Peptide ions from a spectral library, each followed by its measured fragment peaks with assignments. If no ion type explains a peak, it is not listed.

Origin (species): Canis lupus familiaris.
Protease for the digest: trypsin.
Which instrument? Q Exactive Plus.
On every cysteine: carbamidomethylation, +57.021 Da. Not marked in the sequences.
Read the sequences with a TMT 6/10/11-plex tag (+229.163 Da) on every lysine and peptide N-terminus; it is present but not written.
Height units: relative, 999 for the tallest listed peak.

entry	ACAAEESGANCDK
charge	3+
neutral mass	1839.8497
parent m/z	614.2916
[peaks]
[230.170, 999] tag ion
[376.276, 421] y1
[603.314, 256] b4
[532.274, 213] b3
[732.354, 202] b5
[102.055, 200] E immonium
[491.303, 186] y2
[651.335, 128] y3
[461.239, 119] b2
[133.043, 101] C(cam) immonium
[765.366, 95] y4
[273.213, 90] a1
[833.408, 84] a6
[216.098, 57] internal SGA
[748.346, 56] y4-NH3
[861.387, 55] b6
[301.207, 48] b1
[575.317, 46] a4
END
Confidence in the match: 99%

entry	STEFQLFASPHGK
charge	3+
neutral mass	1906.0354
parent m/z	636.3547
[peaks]
[120.081, 999] F immonium
[433.297, 624] y2
[230.170, 558] tag ion
[822.419, 520] b5
[110.072, 438] H immonium
[285.682, 436] y3 2+
[547.293, 434] b3
[376.276, 340] y1
[667.410, 299] y4
[935.504, 245] b6
[694.361, 238] b4
[570.357, 228] y3
[101.071, 124] Q immonium
[235.119, 122] internal PH
[334.207, 120] y4 2+
[754.444, 87] y5
[825.479, 82] y6
[794.425, 79] a5
[276.134, 74] internal FQ
[207.124, 55] internal PH-CO
[1153.609, 48] b8
[317.202, 47] b1
[666.366, 47] a4
[418.248, 46] b2
[519.300, 45] a3
[102.055, 39] E immonium
[972.545, 39] y7
[219.113, 35] internal FA
[630.345, 35] precursor-H2O 3+
[377.724, 31] y5 2+
END
Confidence in the match: 99%

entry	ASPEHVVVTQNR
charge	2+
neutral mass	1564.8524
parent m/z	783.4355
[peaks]
[230.170, 999] tag ion
[388.239, 745] b2
[110.072, 726] H immonium
[301.207, 697] b1
[1178.630, 628] y10
[425.734, 507] b6 2+
[175.119, 452] y1
[614.335, 430] b4
[273.212, 429] a1
[751.394, 413] b5
[716.404, 333] y6
[952.531, 323] y8
[1265.665, 293] y11
[815.474, 286] y7
[360.246, 278] a2
[850.464, 252] b6
[112.087, 238] R-NH3 immonium
[774.426, 236] precursor-H2O 2+
[475.269, 231] b7 2+
[518.267, 219] y4
[949.531, 193] b7
[272.135, 179] y2-NH3
[617.339, 178] y5
[364.160, 128] internal PEH
[463.232, 118] internal PEHV
[586.340, 117] a4
[723.403, 116] a5
[237.135, 113] internal HV
[1048.599, 111] b8
[822.467, 100] a6
[158.093, 82] y1-NH3
[501.242, 80] y4-NH3
[451.194, 79] internal SPEH
[230.113, 79] internal TQ
[562.299, 78] internal PEHVV
[633.337, 71] y11 2+
[289.162, 71] y2
[417.218, 66] y3
[661.364, 63] internal PEHVVV
[400.194, 60] y3-NH3
[209.139, 59] internal HV-CO
[524.802, 59] b8 2+
[336.202, 58] internal HVV
[212.104, 56] internal TQ-H2O
END
Confidence in the match: 99%

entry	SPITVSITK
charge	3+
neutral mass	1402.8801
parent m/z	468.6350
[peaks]
[477.324, 999] y2
[317.202, 520] b1
[628.387, 499] b4
[376.276, 488] y1
[527.340, 460] b3
[230.170, 459] tag ion
[173.128, 395] internal TV-CO
[610.376, 367] b4-H2O
[677.439, 275] y4
[499.344, 170] a3
[796.477, 164] b6-H2O
[590.408, 143] y3
[289.207, 95] a1
[814.493, 88] b6
[727.452, 75] b5
[201.123, 74] internal TV
[600.394, 71] a4
[169.096, 45] internal VS-H2O
[709.443, 44] b5-H2O
[414.254, 39] b2
[183.149, 33] internal PI-CO
[659.427, 32] y4-H2O
[459.312, 31] y2-H2O
[287.192, 28] y3-NH3 2+
[187.107, 28] internal VS
[330.217, 26] y4-H2O 2+
[699.456, 25] a5
[159.113, 22] internal VS-CO
[215.138, 21] internal IT
[211.144, 19] internal PI
END
Confidence in the match: 99%

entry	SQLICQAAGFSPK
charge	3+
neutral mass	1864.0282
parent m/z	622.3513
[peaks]
[558.345, 999] b3
[473.328, 853] y2
[671.429, 745] b4
[230.170, 622] tag ion
[445.260, 476] b2
[120.081, 444] F immonium
[376.276, 400] y1
[133.043, 381] C(cam) immonium
[560.360, 275] y3
[289.096, 261] internal CQ
[764.451, 260] y5
[831.459, 197] b5
[237.168, 150] y2 2+
[530.352, 142] a3
[835.489, 136] y6
[101.071, 107] Q immonium
[707.430, 104] y4
[959.521, 96] b6
[643.435, 79] a4
[360.131, 76] internal CQA
[317.203, 64] b1
[200.104, 63] internal QA
[1030.560, 57] b7
[417.268, 56] a2
[803.464, 50] a5
[906.526, 44] y7
[292.129, 40] internal GFS
[1158.610, 35] b9
END
Confidence in the match: 99%

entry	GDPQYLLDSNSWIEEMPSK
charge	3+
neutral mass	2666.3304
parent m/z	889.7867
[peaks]
[560.360, 999] y3
[159.092, 520] W immonium
[230.170, 468] tag ion
[402.218, 440] b2
[376.276, 381] y1
[136.076, 353] Y immonium
[790.393, 325] b5
[627.330, 301] b4
[903.477, 274] b6
[691.400, 191] y4
[949.485, 174] y6
[1016.561, 170] b7
[1131.588, 143] b8
[463.308, 132] y2
[820.442, 107] y5
[762.399, 87] a5
[1062.572, 84] y7
[243.133, 80] internal IE
[1401.686, 68] b11-H2O
[202.082, 68] internal SN
[272.175, 67] internal WI-CO
[259.092, 63] internal EE
[280.684, 58] y3 2+
[1419.699, 57] b11
[1218.619, 49] b9
[274.119, 48] internal SW
[875.485, 48] a6
[599.338, 47] a4
[215.139, 44] internal IE-CO
[372.176, 42] internal IEE
[1332.662, 41] b10
[794.383, 41] y18 3+
[226.119, 40] internal PQ
[404.142, 32] internal DSNS
[300.171, 32] internal WI
END
Confidence in the match: 99%